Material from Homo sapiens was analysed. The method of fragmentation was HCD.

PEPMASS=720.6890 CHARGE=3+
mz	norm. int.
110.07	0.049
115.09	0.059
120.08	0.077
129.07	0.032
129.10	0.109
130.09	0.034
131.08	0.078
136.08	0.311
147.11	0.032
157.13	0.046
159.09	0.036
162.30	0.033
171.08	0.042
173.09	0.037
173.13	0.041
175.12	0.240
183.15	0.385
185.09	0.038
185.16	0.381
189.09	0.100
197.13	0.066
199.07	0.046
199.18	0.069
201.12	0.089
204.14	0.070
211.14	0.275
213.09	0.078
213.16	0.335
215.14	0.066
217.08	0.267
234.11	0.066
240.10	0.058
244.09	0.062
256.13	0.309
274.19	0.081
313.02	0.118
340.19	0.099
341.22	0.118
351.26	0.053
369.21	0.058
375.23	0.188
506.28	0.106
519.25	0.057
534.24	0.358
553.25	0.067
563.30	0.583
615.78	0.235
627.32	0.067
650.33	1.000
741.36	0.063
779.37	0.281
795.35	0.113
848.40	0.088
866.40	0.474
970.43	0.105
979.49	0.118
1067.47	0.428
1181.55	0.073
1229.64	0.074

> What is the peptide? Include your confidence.
SAPLPLENETEISESGMTVR, probability 99%

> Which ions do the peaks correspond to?
175.12: y1
274.19: y2
375.23: y3
506.28: y4
563.30: y5
650.33: y6
779.37: y7
866.40: y8
979.49: y9
256.13: b3
369.21: b4
848.40: y8-H2O
131.08: a2
341.22: a4
173.13: int. IS-CO
183.15: int. PL-CO
189.09: int. SE-CO
199.07: int. SE-H2O
201.12: int. IS
211.14: int. PL
217.08: int. SE
244.09: int. EN
340.19: int. PLE

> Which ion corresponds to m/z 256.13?
m/z 256.13 is due to b3, that is, the first 3 residues (SAP), charge 1+.